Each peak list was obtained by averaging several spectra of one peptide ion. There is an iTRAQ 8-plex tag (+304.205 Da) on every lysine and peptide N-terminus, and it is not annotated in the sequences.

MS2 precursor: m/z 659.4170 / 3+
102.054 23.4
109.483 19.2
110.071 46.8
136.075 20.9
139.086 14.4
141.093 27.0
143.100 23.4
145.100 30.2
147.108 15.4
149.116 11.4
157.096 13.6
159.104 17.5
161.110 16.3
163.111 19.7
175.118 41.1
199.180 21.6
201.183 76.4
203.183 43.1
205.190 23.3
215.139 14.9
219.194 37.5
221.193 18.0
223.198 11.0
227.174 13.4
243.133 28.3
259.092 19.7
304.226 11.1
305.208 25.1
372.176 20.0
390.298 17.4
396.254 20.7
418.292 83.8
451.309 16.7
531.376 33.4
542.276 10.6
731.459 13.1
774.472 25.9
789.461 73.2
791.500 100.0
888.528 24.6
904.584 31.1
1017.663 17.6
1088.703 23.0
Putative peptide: ILEEVAIIPSKR [very strong]
Modified residues: only the fixed ones
Calculated mass: 1975.2291 Da
Matched intensity: 55%
Residues the ladder does not order: P9-K11
Assignments:
y1 175.12
y4 791.50
y4 2+ 396.25
y5 904.58
y6 1017.66
y7 1088.70
b1 418.29
b2 531.38
b4 789.46
b5 888.53
y4-NH3 774.47
a1 390.30
int(II-CO) 199.18
int(LE-CO) 215.14
int(II) 227.17
int(LE) 243.13
int(EE) 259.09
int(LEE) 372.18
imm. E 102.05
whole tag 305.21

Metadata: The origin of the sample is Arabidopsis thaliana. Ion dissociation was performed by HCD.